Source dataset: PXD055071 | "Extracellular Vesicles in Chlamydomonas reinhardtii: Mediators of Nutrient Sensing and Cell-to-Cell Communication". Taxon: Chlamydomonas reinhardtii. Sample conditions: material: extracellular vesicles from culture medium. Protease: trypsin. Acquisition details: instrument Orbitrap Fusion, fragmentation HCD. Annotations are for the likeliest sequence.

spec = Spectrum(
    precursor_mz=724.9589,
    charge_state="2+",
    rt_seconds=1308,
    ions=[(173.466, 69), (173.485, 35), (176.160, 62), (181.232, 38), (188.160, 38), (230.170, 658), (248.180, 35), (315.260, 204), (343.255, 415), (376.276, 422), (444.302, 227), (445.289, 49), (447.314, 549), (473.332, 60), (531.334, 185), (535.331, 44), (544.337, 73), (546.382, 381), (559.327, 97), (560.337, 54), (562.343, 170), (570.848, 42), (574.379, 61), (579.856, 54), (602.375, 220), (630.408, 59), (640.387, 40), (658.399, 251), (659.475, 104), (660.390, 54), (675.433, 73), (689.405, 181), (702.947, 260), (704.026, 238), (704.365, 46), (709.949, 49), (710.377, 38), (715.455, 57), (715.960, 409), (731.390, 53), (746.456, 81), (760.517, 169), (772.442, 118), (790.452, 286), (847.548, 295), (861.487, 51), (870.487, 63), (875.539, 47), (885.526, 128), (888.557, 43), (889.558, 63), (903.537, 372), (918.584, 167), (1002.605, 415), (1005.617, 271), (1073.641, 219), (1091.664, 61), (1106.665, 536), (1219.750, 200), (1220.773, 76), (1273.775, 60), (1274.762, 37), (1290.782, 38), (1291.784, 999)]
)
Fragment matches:
m/z 376.276: y1
m/z 447.314: y2
m/z 546.382: y3
m/z 760.517: y5
m/z 847.548: y6
m/z 918.584: y7
m/z 1005.617: y8
m/z 1106.665: y9
m/z 343.255: b1
m/z 444.302: b2
m/z 531.334: b3
m/z 602.375: b4
m/z 689.405: b5
m/z 790.452: b6
m/z 903.537: b7
m/z 1002.605: b8
m/z 1073.641: b9
m/z 772.442: b6-H2O
m/z 885.526: b7-H2O
m/z 315.260: a1
m/z 574.379: a4
m/z 875.539: a7
m/z 715.960: precursor-H2O²⁺
m/z 230.170: whole tag
Peptide candidates: {"(+229.16)-LTSASTIVAK(+229.16)": "99%"}
PTMs: a TMT 6/10/11-plex tag on the N-terminus and a TMT 6/10/11-plex tag on K10
Monoisotopic mass: 1447.9016 Da
Mass error: +1.2 ppm
Bond coverage: 9 of 9
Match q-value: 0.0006
Protein match: Uncharacterized protein (CHLRE_18g750047v5, A0A2K3CNK7)
Location: 880-889
Specificity: one end was not made by the enzyme
Order not fixed by the main ion series: none